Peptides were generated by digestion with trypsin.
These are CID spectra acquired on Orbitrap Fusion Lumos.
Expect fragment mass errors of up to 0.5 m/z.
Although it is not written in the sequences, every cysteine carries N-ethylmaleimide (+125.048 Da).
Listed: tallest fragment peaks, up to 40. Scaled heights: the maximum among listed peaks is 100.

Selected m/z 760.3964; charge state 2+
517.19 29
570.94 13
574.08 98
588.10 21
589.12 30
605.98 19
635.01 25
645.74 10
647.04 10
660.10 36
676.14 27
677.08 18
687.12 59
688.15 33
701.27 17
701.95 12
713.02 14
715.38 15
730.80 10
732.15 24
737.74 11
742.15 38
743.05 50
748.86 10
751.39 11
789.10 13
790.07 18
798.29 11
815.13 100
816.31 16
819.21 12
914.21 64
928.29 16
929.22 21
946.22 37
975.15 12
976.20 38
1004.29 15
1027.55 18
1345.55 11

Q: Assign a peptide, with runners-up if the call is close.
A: SYAGNLVQIGENVR, probability 0.99

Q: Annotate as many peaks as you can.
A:
y4: 517.19
y5: 574.08
b6-H2O: 588.10
b6-NH3: 589.12
b6: 605.98
y12^2: 635.01
y6: 687.12
y6 M+1: 688.15
parent-H2O^2: 751.39
y7: 815.13
y7 M+1: 816.31
y8: 914.21
b9-H2O: 928.29
b9-NH3: 929.22
b9: 946.22
y9: 1027.55
b13: 1345.55